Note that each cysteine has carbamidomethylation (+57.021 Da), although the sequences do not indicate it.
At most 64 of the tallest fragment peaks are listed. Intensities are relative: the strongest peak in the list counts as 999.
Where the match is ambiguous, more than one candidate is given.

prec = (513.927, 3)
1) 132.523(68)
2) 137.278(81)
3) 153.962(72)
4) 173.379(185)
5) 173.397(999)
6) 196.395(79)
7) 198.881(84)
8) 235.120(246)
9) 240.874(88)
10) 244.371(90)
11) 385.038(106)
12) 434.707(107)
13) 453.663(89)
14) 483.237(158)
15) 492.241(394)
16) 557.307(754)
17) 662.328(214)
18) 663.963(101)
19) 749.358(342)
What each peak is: 662.328 = y5 | 749.358 = y6 | 492.241 = y8 2+ | 557.307 = b5 | 434.707 = y7-H2O 2+ | 483.237 = y8-H2O 2+ | 235.120 = PH internal
Assignment: RLATDPHSPNEFR, fairly confident
Modified residues: none; Elemental formula: C66H102N22O21; Theoretical neutral mass: 1538.7590 Da; Intensity explained: 52%; Backbone bonds with an ion: 3 of 12; Protein match: Neutral endopeptidase (pepO, A0A0D8FS07); Organism: Ferrimicrobium acidiphilum; Precursor neutral mass: 1538.759 Da

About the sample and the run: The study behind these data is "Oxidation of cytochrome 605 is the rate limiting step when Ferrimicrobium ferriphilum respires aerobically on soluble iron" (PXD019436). Organism(s): Ferrimicrobium acidiphilum DSM 19497. Experimental condition: run type: fraction series; strain: DSM 19497; material: cells; fraction: basic reverse phase fraction 05. Protease for the digest: trypsin. For these measurements the instrument was Orbitrap Fusion and fragmentation was done by HCD.